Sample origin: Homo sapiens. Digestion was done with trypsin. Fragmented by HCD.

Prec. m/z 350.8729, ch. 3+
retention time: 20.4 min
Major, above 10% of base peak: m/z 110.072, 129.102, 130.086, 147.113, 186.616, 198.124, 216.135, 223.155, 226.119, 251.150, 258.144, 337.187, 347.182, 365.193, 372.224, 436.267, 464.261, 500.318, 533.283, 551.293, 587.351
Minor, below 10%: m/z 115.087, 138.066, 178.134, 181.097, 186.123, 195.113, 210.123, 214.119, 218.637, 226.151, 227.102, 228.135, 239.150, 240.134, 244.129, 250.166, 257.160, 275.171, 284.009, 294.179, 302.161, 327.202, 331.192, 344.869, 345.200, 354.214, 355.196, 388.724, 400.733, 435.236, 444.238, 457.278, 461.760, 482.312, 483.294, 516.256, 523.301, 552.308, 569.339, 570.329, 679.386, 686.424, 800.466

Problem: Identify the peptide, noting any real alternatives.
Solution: HLNVSKPQK
Certainty: 99%

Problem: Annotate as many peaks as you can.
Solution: immonium H 110.072 | y1-H2O 129.102 | y1-NH3 130.086 | y1 147.113 | int(NV-CO) 186.123 | y3^2 186.616 | int(PQ-CO) 198.124 | int(NV) 214.119 | int(SK) 216.135 | a2 223.155 | int(PQ) 226.119 | int(LN) 228.135 | b2 251.150 | y2-H2O 257.160 | y2-NH3 258.144 | y2 275.171 | y5^2 294.179 | int(LNV) 327.202 | b6-H2O^2 331.192 | p-H2O^3 344.869 | p-NH3^3 345.200 | b3-H2O 347.182 | y3-H2O 354.214 | y3-NH3 355.196 | b3 365.193 | y3 372.224 | b7^2 388.724 | y7^2 400.733 | a4 436.267 | b8-NH3^2 444.238 | y8^2 457.278 | b4 464.261 | y4-H2O 482.312 | y4-NH3 483.294 | y4 500.318 | a5 523.301 | b5-H2O 533.283 | b5 551.293 | y5-H2O 569.339 | y5-NH3 570.329 | y5 587.351 | b6 679.386 | y6 686.424 | y7 800.466

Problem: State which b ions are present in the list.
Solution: b2, b3, b4, b5, b6 and b7.